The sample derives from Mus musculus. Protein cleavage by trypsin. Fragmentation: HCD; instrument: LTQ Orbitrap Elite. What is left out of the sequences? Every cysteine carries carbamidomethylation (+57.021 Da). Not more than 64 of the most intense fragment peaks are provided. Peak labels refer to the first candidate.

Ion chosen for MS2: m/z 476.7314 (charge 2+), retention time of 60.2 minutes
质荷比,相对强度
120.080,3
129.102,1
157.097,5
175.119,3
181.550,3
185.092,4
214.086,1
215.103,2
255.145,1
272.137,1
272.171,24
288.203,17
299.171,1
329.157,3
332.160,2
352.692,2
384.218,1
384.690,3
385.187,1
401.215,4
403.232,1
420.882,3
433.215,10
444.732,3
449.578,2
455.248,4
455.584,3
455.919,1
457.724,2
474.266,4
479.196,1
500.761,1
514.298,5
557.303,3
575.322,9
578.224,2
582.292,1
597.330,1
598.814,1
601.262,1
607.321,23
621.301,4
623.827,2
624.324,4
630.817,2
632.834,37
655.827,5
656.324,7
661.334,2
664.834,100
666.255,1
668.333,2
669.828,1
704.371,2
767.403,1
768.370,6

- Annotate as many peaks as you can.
  288.203 is y2; 433.215 is y7^2; 768.370 is y6; 157.097 is a2; 621.301 is y5; 401.215 is y7-CH4SO^2; 474.266 is y4; 185.092 is b2; 120.080 is immonium F; 444.732 is precursor-CH4SO^2; 175.119 is y1; 557.303 is y5-CH4SO; 384.690 is y6^2; 704.371 is y6-CH4SO; 332.160 is b3; 352.692 is y6-CH4SO^2; 601.262 is b6-CH4SO; 479.196 is b4; 403.232 is y3

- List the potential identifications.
    SPFM(ox)ADIR - very high

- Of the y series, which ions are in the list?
  y1, y2, y3, y4, y5, y6 and y7.

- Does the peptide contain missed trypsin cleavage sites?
  Missed sites: 0.

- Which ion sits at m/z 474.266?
  Peak m/z 474.266 -> y4: the last 4 residues (ADIR), charge 1+.

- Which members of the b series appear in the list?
  b2, b3 and b4.